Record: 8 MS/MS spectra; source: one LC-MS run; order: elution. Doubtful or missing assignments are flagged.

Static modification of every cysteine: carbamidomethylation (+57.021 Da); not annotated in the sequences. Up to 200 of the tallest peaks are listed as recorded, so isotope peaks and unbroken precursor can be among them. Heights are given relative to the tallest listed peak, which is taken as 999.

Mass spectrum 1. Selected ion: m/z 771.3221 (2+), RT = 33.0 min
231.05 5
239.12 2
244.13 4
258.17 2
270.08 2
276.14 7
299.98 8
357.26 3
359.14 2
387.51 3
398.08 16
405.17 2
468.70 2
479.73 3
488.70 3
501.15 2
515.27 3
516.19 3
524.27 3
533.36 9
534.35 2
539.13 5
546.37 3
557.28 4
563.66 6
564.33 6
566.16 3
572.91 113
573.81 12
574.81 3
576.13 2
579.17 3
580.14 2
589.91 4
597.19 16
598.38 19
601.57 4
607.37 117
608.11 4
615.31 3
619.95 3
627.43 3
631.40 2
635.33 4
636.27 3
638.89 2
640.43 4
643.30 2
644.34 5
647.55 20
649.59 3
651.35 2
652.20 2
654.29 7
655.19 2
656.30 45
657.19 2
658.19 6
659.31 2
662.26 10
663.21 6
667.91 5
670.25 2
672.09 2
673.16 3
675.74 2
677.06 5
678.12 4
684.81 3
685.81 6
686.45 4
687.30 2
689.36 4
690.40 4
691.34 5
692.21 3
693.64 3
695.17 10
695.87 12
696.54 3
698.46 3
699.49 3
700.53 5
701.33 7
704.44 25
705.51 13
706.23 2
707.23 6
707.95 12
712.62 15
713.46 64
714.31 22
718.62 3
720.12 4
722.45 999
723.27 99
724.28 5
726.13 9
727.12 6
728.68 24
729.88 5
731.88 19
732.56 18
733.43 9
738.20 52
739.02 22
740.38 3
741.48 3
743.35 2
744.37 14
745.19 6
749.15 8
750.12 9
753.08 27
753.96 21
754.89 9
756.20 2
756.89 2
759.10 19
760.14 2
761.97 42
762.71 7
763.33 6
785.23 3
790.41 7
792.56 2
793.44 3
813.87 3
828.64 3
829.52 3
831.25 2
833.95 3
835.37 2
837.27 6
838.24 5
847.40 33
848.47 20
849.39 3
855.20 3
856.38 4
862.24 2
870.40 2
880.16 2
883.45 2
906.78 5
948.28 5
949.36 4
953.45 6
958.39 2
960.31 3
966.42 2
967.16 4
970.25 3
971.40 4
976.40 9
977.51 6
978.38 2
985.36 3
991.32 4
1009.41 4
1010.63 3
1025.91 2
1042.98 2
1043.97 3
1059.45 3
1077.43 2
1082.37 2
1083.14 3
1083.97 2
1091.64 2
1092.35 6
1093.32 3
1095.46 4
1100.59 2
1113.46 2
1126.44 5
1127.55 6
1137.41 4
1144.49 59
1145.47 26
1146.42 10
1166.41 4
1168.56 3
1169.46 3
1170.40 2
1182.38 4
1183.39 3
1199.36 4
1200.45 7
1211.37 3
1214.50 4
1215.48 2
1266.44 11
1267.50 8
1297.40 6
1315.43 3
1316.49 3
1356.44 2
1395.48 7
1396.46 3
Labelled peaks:
y7	847.40
y10 +PAE	1144.49
y10^2+	572.91
y11^2+ +S[Phospho]	656.30
y11-H3PO4^2+	607.37
precursor-H3PO4^2+	722.45
y7 isotope	848.47
y10 isotope	1145.47
Sequences that fit:
- TES[Phospho]PAEGKEQEEK 0.90
Mods: phosphorylation on S3
Mass error: +0.2 ppm
Matched intensity: 53%
Order taken from the database: T1-E2, P4-E6, G7-K13

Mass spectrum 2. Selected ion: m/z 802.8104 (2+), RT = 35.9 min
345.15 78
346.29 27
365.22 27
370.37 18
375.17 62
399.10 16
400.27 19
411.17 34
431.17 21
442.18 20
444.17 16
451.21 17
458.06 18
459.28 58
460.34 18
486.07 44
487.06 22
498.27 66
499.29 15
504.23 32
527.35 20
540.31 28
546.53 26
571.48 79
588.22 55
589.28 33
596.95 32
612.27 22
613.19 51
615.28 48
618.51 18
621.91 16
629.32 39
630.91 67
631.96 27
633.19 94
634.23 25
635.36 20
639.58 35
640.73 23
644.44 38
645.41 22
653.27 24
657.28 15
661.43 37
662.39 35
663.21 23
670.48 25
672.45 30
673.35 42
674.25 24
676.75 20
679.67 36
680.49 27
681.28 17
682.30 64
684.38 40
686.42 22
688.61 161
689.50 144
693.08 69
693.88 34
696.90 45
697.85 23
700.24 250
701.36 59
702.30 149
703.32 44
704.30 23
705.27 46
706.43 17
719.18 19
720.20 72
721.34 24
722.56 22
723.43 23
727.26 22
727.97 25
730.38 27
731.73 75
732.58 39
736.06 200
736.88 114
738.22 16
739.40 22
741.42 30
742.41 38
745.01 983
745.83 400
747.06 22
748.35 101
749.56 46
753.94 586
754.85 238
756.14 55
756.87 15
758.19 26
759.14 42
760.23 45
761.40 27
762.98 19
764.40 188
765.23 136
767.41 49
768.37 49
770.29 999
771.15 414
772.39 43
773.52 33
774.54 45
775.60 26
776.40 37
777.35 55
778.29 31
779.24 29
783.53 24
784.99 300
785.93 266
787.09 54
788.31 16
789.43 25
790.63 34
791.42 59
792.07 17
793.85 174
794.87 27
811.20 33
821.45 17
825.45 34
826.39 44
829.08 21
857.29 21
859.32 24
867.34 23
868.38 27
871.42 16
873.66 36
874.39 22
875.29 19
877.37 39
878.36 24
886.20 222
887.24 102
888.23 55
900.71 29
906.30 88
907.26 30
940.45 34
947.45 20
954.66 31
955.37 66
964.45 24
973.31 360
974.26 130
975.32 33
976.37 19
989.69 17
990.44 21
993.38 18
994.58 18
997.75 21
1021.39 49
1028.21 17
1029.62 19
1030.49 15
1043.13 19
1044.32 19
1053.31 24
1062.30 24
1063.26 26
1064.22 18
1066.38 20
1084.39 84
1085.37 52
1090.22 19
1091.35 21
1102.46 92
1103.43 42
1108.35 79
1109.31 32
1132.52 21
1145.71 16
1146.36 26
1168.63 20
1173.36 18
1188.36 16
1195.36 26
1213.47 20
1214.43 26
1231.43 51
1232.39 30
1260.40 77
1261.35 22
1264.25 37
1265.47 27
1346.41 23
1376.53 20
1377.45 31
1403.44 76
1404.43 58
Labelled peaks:
y3 +PTK	345.15
y4 +N	459.28
y5 +E	588.22
y6 +C	748.35
y7 +E	877.37
y8 +S	964.45
y9 +G	1021.39
y12^2+ +S[Phospho]TS	688.61
b8	857.29
b10 +CE	1146.36
b11 +N	1260.40
b4-H3PO4	399.10
a7	700.24
precursor-H3PO4^2+	753.94
precursor-H2O^2+	793.85
y4 isotope	460.34
y7 isotope	878.36
b11 isotope	1261.35
Sequences that fit:
- VES[Phospho]TSGSECENPTK 0.60
- VEST[Phospho]SGSECENPTK 0.35
Protein match: G-protein coupled receptor-associated sorting protein 1 (Gprasp1, Q5U4C1)

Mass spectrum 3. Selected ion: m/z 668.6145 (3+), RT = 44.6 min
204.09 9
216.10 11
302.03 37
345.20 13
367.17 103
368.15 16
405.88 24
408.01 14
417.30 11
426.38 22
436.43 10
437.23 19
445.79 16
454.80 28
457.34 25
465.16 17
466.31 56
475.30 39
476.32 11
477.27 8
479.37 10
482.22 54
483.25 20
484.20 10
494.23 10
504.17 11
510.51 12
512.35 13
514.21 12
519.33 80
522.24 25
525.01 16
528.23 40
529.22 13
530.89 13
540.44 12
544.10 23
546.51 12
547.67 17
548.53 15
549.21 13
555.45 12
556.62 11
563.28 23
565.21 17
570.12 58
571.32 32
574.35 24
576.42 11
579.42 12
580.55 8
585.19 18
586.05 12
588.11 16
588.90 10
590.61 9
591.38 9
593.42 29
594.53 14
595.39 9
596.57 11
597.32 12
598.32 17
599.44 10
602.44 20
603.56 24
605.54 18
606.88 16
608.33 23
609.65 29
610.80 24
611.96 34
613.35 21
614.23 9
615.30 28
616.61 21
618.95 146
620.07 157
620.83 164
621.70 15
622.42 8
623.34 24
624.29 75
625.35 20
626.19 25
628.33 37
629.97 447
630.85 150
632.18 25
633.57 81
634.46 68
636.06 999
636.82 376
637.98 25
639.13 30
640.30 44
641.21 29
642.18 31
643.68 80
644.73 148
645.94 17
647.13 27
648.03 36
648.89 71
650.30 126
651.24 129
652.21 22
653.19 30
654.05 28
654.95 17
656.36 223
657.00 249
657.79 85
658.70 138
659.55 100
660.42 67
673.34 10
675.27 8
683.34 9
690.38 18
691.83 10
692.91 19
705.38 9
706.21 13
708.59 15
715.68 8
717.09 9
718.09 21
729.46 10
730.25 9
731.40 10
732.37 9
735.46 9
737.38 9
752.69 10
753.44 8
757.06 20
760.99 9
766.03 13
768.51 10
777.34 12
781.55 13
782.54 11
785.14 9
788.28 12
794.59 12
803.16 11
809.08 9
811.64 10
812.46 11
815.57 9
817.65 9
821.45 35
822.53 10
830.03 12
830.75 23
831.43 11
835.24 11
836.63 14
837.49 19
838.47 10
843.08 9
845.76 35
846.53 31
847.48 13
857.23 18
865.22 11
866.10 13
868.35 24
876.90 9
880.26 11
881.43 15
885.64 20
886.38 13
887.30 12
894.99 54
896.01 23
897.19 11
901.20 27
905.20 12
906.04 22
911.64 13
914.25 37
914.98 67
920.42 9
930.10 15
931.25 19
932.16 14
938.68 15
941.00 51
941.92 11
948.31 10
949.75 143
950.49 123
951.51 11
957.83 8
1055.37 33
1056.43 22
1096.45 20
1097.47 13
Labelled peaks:
y10	1055.37
b6	650.30
b18^2+	949.75
b4-NH3	367.17
b9-H3PO4^2+	426.38
b18-H3PO4^2+	901.20
precursor-H3PO4^3+	636.06
b4-NH3 isotope	368.15
y10 isotope	1056.43
Sequences that fit:
- KPASVS[Phospho]PTTPTS[Phospho]PTEGEAS 0.60
- KPASVS[Phospho]PTT[Phospho]PTSPTEGEAS 0.10
- KPASVSPTT[Phospho]PTS[Phospho]PTEGEAS 0.10

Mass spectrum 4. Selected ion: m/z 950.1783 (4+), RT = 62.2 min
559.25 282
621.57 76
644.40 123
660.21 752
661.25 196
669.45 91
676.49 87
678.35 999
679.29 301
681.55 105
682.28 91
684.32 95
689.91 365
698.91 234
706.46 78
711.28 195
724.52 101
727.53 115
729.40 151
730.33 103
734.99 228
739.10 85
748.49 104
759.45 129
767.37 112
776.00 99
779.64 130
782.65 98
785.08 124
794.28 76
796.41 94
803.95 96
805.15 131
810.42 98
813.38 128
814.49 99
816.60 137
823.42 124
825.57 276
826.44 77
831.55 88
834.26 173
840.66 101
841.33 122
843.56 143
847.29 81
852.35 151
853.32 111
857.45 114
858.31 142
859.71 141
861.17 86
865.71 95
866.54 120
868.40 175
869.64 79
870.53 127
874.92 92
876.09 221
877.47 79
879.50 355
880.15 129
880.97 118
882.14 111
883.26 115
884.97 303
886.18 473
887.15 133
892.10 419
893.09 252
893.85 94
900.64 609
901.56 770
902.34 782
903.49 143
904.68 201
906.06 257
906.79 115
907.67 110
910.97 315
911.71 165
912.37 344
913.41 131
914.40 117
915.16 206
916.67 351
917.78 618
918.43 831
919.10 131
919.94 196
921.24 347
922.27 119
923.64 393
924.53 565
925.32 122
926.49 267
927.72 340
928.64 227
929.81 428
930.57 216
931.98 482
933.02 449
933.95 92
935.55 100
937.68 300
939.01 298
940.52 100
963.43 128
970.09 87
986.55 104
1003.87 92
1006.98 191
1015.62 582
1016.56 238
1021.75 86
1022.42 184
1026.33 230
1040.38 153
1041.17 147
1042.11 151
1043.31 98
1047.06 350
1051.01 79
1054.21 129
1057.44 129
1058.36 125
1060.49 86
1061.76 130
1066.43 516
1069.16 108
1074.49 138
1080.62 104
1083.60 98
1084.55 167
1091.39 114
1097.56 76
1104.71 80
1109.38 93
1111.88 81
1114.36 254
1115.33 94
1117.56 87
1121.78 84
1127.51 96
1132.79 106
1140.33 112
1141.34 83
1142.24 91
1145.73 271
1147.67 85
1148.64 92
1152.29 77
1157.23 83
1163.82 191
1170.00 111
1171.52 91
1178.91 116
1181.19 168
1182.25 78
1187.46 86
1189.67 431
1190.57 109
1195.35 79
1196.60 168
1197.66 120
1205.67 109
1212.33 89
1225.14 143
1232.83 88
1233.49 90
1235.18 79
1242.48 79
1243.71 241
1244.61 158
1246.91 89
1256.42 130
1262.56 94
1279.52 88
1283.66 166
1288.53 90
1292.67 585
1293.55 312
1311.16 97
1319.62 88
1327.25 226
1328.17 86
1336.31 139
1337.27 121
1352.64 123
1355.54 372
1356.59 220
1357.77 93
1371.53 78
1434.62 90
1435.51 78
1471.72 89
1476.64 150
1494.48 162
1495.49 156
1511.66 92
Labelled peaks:
y5	559.25
y6 +T	660.21
y7 +V	759.45
y21^2+	1015.62
y22^2+ +T	1066.43
b9	868.40
b11 +AT	1040.38
b26^2+	1205.67
b20-H2O^2+	924.53
y6 isotope	661.25
Sequences that fit:
- SAT[Phospho]PATDGSATPATDGSVTPATDGSITPATDGSVTPATDR 0.50
- S[Phospho]ATPATDGSATPATDGSVTPATDGSITPATDGSVTPATDR 0.20
- SATPAT[Phospho]DGSATPATDGSVTPATDGSITPATDGSVTPATDR 0.10
Protein match: CaM kinase-like vesicle-associated protein (Camkv, Q3UHL1)

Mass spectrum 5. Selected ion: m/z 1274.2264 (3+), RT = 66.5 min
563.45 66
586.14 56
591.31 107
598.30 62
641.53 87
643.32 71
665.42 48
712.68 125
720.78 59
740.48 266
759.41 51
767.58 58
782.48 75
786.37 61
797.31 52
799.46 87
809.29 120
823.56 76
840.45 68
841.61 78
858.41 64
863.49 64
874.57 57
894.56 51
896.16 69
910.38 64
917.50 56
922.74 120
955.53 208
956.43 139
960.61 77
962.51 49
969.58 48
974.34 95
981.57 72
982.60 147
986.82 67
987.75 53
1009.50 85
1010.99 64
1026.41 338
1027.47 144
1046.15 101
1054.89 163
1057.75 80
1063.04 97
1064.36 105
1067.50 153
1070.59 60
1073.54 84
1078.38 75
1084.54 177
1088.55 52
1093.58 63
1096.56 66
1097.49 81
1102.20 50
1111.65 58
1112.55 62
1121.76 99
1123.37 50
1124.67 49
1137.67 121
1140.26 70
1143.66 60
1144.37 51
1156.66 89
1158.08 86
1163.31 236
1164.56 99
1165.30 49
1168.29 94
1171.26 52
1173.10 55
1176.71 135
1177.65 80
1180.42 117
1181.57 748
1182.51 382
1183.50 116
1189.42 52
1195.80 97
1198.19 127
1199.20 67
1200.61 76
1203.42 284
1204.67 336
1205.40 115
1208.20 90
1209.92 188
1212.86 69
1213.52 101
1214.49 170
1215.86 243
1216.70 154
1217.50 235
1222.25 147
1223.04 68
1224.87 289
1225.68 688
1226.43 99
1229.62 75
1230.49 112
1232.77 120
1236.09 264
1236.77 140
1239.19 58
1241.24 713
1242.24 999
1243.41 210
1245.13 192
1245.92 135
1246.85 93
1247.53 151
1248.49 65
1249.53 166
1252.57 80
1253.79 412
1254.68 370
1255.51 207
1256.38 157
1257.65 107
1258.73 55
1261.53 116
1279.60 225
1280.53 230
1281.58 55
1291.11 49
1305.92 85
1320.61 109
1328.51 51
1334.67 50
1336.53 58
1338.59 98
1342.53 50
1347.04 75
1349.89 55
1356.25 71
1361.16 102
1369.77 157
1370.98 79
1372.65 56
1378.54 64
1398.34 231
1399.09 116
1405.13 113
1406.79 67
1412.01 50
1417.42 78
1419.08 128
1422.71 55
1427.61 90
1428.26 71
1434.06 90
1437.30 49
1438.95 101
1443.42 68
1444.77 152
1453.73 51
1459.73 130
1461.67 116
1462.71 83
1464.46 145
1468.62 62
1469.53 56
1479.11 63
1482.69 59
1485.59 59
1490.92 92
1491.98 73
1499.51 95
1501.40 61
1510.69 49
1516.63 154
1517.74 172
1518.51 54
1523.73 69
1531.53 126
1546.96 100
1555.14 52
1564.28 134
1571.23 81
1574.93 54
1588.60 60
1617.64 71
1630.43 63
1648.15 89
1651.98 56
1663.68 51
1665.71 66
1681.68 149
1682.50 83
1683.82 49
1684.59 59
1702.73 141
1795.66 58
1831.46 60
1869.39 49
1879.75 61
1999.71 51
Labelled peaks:
y6	786.37
y11	1279.60
y12 +V	1378.54
y25^2+	1369.77
y26^2+ +G	1398.34
b9	840.45
b11 +DA	1026.41
b13 +GP	1180.42
b15 +SA	1338.59
b16 +D	1453.73
b18 +EV	1681.68
b22^2+	1063.04
b25^2+ +CSA	1222.25
b30^2+	1461.67
y8-H3PO4	858.41
y9-H2O	1067.50
y10-H3PO4	1084.54
y11-H3PO4	1181.57
y11-H2O	1261.53
y12-H3PO4	1280.53
b11-NH3	1009.50
b14-H2O	1249.53
b10 or b20^2+	955.53
precursor-H3PO4^3+	1241.24
b11 isotope	1027.47
y12-H3PO4 isotope	1281.58
b18 isotope	1682.50
Sequences that fit:
- IVEGQGQGADAGPSADEVNNNTCSAVPPEGLMDS[Phospho]PEK 0.90
Mods: phosphorylation on S34
Mass error: +8.7 ppm
Matched intensity: 21%
Protein match: Kinesin-like protein KIF1A (Kif1a, P33173)
Order taken from the database: I1-A9, D10-A11, S14-A15, E17-V18, N19-T22, C23-A25, P27-G30, M32-K37

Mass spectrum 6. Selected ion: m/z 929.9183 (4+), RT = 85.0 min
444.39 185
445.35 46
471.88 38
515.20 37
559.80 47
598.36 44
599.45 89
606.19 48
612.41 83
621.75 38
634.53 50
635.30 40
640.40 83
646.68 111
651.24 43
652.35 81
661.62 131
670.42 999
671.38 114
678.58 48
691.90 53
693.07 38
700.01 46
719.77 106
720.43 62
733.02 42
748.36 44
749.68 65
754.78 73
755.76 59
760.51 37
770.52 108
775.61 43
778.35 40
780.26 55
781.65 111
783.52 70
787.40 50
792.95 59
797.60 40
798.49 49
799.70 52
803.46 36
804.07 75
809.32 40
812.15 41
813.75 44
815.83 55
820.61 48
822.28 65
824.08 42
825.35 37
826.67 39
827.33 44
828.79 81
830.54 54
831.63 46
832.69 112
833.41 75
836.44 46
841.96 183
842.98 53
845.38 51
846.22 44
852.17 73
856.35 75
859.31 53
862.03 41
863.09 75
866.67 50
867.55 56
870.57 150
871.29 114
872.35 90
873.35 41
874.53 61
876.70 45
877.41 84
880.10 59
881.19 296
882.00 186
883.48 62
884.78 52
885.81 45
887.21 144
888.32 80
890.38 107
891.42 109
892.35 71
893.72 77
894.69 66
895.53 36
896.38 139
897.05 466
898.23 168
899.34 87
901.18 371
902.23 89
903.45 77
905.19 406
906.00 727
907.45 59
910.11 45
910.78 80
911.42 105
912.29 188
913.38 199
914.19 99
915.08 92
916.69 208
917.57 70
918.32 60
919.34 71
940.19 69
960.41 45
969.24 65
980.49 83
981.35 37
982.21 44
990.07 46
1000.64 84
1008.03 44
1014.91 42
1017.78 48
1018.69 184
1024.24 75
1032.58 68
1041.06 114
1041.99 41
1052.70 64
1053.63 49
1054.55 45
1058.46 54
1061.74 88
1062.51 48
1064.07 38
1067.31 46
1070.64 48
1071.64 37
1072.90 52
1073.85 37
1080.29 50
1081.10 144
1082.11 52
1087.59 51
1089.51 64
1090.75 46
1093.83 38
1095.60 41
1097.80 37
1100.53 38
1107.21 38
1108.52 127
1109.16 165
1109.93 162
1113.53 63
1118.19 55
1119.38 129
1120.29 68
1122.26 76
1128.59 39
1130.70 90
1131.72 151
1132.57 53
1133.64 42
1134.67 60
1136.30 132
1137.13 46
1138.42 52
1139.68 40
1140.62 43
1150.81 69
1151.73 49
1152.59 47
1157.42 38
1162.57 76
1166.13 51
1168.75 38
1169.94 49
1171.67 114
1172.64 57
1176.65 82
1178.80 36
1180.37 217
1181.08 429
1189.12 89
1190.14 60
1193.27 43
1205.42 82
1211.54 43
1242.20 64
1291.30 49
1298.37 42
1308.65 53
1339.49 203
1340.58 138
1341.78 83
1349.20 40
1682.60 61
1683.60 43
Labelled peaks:
y9	887.21
y9^2+	444.39
y13	1339.49
y13^2+	670.42
y15^2+ +TV	770.52
y21^2+	1061.74
y22^2+ +D	1119.38
y23^2+ +D	1176.65
y24^2+ +G	1205.42
b7	780.26
b8 +P	877.41
b11 +STA	1136.30
b17	1682.60
b18^2+ +P	890.38
b20-H2O^2+	980.49
b25-H3PO4^2+	1189.12
a11	1108.52
y17^2+ or y9-NH3	870.57
precursor-H3PO4^4+	905.19
y9 isotope	888.32
b11 isotope	1137.13
b17 isotope	1683.60
Sequences that fit:
- VGLVEDS[Phospho]PSTAGDGDDSPVVSLTVPSTS[Phospho]PPSSSGLSR 0.45
- VGLVEDSPSTAGDGDDS[Phospho]PVVSLTVPSTS[Phospho]PPSSSGLSR 0.10
- VGLVEDS[Phospho]PSTAGDGDDSPVVSLTVPS[Phospho]TSPPSSSGLSR 0.05
- VGLVEDSPS[Phospho]TAGDGDDSPVVSLTVPSTS[Phospho]PPSSSGLSR 0.05

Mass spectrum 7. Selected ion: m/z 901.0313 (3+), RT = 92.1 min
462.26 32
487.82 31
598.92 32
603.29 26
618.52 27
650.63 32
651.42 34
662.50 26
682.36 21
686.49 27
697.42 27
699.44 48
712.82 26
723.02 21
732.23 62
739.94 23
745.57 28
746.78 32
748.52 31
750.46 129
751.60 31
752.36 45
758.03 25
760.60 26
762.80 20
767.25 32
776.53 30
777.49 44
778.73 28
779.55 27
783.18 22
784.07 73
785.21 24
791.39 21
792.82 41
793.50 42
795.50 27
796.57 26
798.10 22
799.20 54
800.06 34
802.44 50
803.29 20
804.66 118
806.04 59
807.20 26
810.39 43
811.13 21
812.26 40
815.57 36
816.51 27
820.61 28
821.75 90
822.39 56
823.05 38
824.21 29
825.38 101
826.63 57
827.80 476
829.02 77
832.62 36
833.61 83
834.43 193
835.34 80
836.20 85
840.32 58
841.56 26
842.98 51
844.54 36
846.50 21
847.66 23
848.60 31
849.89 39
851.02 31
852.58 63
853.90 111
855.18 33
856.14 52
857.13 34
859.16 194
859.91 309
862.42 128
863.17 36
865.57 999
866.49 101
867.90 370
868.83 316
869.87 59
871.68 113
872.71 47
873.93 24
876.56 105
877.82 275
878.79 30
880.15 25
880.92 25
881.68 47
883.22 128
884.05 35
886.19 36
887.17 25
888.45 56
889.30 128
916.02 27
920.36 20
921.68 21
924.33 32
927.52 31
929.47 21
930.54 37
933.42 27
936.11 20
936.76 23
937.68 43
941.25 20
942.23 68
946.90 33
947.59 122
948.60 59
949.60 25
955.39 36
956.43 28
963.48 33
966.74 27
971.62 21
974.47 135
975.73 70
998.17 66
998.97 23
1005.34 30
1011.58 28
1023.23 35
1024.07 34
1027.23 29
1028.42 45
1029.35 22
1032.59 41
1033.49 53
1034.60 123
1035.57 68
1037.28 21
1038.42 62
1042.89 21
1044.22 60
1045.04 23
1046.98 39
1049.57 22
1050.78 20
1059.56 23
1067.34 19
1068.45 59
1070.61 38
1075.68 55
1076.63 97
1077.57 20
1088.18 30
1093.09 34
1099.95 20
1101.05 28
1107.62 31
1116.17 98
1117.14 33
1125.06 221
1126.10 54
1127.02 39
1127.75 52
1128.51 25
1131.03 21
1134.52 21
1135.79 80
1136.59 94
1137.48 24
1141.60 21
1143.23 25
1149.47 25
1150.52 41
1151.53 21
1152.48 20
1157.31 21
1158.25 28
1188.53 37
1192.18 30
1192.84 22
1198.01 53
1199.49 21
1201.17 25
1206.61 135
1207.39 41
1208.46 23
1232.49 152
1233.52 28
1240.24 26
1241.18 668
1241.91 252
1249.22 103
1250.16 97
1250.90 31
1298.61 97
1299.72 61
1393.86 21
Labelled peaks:
y9	947.59
y10 +S	1034.60
y11 +T	1135.79
b5	603.29
b10	1199.49
b14^2+	834.43
b20^2+	1125.06
b14-H2O^2+	825.38
b20-H2O^2+	1116.17
b22-H2O^2+	1241.18
b15^2+ or b16-H3PO4^2+	877.82
y12 or b21^2+	1206.61
precursor-H3PO4^3+	867.90
y9 isotope	948.60
y10 isotope	1035.57
Sequences that fit:
- DKEETEGNES[Phospho]S[Phospho]EATSPVNAIYSLA 0.30
- DKEETEGNES[Phospho]SEATS[Phospho]PVNAIYSLA 0.10
- DKEETEGNESS[Phospho]EATS[Phospho]PVNAIYSLA 0.10
- DKEETEGNES[Phospho]SEAT[Phospho]SPVNAIYSLA 0.10

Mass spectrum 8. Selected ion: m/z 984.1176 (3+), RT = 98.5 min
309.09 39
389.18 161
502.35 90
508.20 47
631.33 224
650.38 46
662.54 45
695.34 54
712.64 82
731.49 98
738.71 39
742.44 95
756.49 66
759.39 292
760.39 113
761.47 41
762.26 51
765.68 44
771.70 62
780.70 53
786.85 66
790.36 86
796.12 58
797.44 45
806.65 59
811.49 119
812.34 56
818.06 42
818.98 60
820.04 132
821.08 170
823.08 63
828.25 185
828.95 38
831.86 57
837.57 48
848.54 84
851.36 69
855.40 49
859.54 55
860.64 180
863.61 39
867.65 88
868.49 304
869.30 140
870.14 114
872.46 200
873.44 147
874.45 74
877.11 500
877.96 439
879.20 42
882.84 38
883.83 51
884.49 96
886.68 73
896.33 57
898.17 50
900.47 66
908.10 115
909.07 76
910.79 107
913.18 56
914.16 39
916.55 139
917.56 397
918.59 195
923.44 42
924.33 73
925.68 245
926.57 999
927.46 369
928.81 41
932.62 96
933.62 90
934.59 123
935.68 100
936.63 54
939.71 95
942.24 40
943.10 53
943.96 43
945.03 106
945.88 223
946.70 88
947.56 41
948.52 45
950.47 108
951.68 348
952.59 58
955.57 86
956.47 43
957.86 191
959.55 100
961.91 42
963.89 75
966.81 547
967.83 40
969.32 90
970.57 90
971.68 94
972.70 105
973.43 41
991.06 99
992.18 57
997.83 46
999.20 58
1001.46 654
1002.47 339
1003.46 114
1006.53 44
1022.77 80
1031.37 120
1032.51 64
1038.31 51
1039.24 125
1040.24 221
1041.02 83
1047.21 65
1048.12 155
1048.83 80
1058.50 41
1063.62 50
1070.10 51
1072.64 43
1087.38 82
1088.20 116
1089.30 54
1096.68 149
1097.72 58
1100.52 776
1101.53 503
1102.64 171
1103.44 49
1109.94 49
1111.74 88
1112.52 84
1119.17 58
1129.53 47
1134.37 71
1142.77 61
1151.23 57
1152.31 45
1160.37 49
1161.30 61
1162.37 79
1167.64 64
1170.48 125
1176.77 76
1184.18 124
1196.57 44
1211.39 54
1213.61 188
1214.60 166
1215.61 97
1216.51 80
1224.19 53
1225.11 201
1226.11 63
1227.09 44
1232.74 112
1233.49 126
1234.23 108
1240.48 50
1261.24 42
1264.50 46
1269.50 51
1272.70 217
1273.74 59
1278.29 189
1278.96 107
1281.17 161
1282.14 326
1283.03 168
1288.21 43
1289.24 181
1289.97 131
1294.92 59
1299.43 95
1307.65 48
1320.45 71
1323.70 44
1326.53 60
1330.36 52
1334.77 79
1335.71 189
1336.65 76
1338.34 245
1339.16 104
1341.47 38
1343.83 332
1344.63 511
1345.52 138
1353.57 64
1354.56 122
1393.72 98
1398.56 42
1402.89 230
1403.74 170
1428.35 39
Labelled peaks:
y3 +LEK	389.18
y5 +EL	631.33
y6 +Q	759.39
y7 +L	872.46
y8 +E	1001.46
y9 +V	1100.52
y10 +I	1213.61
b19^2+	1096.68
b21^2+ +QE	1225.11
b23^2+ +LL	1338.34
y11-H2O	1323.70
b7-H3PO4	790.36
b16-H3PO4^2+	877.11
b17-H3PO4^2+	926.57
b18-H3PO4^2+	991.06
b22-H3PO4^2+	1232.74
b23-H3PO4^2+	1289.24
b24-H3PO4^2+	1353.57
y4 or b8^2+	502.35
b17-H2O^2+ or b17-NH3^2+	966.81
precursor-H3PO4^3+	951.68
y6 isotope	760.39
y8 isotope	1002.47
y9 isotope	1101.53
y10 isotope	1214.60
Sequences that fit:
- RLS[Phospho]NGS[Phospho]IDSTDDTSQIVELQELLEK 0.30
- RLS[Phospho]NGSIDS[Phospho]TDDTSQIVELQELLEK 0.15
- RLSNGS[Phospho]IDS[Phospho]TDDTSQIVELQELLEK 0.10
- RLS[Phospho]NGSIDSTDDT[Phospho]SQIVELQELLEK 0.05

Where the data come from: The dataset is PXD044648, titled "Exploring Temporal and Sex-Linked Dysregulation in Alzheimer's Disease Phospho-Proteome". Species sampled: Mus musculus. Experimental condition: material: hippocampus; time: 9 months of age; extract: TiO2-enriched phosphopeptides. Cleaved with trypsin. Instrument: LTQ Orbitrap Elite; fragmentation: CID. MS2 resolution: low (0.5 m/z tolerance).